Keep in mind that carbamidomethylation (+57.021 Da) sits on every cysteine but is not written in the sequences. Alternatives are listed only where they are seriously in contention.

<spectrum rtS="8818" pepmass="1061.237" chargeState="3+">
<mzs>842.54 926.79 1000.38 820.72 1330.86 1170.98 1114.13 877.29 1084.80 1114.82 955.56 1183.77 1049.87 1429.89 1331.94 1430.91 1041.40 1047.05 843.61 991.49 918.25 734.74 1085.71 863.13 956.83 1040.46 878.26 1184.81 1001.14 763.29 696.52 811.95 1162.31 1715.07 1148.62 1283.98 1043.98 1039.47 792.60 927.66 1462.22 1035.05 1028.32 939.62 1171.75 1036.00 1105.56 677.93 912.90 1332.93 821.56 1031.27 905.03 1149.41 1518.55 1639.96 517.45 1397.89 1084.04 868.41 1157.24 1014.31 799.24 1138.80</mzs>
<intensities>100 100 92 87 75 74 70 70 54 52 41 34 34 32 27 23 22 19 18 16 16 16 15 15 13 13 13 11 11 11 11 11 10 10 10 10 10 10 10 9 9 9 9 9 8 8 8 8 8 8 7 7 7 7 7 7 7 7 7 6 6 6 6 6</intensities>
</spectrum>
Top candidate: [Carbamyl]-ARIGITHFAQSELGDIVFVELPEVGAEIK
Estimated confidence: very low
Competing matches: none in contention
Labelled peaks:
517.45 y5
677.93 b12++
734.74 b13++
763.29 b14++ or y14-H2O++
792.60 b7
820.72 b15++
842.54 y8
843.61 y8 isotope
877.29 b16++
926.79 b17++
939.62 b8
955.56 y9
1000.38 b18++
1049.87 b19++
1084.80 y10
1085.71 y10 isotope
1114.13 b20++
1138.80 b10
1170.98 b21++
1183.77 y11
1184.81 y11 isotope
1283.98 b23++
1330.86 y12
1331.94 y12 isotope
1429.89 y13
1430.91 y13 isotope
1462.22 b27++
1518.55 b28++
1715.07 y16

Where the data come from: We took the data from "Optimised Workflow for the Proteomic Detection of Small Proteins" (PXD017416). The sample is from Bacillus subtilis subsp. subtilis str. 168. Recorded for this sample: strain: 168 trp+; material: cells; extract: Lys-C digest; method: LTQ Orbitrap Elite, CID. Fragmentation used: CID. Low-resolution MS/MS; allow 0.5 m/z on fragment masses.